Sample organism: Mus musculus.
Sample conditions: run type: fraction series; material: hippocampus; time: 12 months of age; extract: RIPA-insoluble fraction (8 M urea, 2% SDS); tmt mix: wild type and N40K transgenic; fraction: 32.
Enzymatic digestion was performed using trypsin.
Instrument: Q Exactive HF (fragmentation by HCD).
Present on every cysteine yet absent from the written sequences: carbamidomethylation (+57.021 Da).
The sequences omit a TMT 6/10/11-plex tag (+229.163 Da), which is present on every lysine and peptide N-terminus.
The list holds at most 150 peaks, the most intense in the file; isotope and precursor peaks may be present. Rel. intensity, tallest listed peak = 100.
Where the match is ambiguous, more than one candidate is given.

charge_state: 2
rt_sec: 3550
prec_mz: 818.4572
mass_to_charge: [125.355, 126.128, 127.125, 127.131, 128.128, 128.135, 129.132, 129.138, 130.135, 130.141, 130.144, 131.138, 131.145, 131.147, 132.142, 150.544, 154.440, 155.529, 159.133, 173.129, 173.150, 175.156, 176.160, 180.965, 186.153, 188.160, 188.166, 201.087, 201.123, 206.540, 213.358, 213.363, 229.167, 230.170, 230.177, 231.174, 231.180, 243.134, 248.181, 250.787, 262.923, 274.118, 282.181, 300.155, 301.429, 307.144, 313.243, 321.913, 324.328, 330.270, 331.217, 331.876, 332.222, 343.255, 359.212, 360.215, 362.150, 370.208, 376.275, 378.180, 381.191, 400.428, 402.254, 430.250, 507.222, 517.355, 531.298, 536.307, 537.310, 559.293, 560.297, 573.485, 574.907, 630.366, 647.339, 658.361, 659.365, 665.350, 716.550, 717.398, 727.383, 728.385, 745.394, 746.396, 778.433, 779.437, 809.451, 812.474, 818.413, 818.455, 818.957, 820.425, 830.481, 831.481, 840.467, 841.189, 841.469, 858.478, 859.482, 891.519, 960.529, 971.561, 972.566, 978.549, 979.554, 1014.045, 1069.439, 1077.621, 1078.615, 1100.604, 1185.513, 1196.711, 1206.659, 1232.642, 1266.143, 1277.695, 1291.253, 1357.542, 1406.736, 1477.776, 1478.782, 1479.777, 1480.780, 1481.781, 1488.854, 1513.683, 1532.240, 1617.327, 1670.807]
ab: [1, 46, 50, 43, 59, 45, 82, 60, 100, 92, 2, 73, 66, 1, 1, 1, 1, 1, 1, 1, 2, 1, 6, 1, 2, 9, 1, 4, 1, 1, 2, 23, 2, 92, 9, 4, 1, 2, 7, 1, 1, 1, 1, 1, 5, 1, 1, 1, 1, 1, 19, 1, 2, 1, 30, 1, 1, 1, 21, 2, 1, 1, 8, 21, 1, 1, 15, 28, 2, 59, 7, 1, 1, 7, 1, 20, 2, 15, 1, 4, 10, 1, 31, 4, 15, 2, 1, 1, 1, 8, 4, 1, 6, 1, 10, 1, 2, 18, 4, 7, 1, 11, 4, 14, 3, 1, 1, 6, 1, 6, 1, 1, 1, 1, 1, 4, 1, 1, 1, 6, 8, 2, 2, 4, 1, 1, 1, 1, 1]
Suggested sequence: EAEVSLLECK, confident, 99%
PTMs: only the fixed ones
Formula: C65[13C]8H124N14[15N]2O23S
Theoretical neutral mass: 1634.8955 Da
Error: +2.7 ppm
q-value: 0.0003
From protein: E3 ubiquitin-protein ligase NHLRC1 (Nhlrc1, Q8BR37)
Protein positions: 20-29
Protein's organism: Mus musculus
Measured neutral mass: 1634.900 Da
What each peak is: 126.128 is tag reporter | 127.125 is tag reporter | 127.131 is tag reporter | 128.128 is tag reporter | 128.135 is tag reporter | 129.132 is tag reporter | 129.138 is tag reporter | 130.135 is tag reporter | 130.141 is tag reporter | 130.144 is tag reporter | 131.138 is tag reporter | 131.145 is tag reporter | 131.147 is tag reporter | 132.142 is tag reporter iso1 | 173.129 is int. SL-CO | 201.087 is int. AE | 201.123 is int. SL | 230.170 is tag ion | 231.174 is tag ion iso1 | 243.134 is int. LE | 300.155 is int. AEV | 331.217 is a1 | 332.222 is a1 iso1 | 359.212 is b1 | 360.215 is b1 iso1 | 376.275 is y1 | 402.254 is a2 | 430.250 is b2 | 531.298 is a3 | 536.307 is y2 | 537.310 is y2 iso1 | 559.293 is b3 | 560.297 is b3 iso1 | 630.366 is a4 | 647.339 is y3-H2O | 658.361 is b4 | 659.365 is b4 iso1 | 665.350 is y3 | 717.398 is a5 | 727.383 is b5-H2O | 728.385 is b5-H2O iso1 | 745.394 is b5 | 746.396 is b5 iso1 | 778.433 is y4 | 779.437 is y4 iso1 | 809.451 is p-H2O 2+ | 818.455 is p 2+ | 818.957 is p 2+ iso1 | 830.481 is a6 | 831.481 is a6 iso1 | 840.467 is b6-H2O | 841.469 is b6-H2O iso1 | 858.478 is b6 | 859.482 is b6 iso1 | 891.519 is y5 | 971.561 is b7 | 972.566 is b7 iso1 | 978.549 is y6 | 979.554 is y6 iso1 | 1077.621 is y7 | 1078.615 is y7 iso1 | 1100.604 is b8 | 1206.659 is y8 | 1277.695 is y9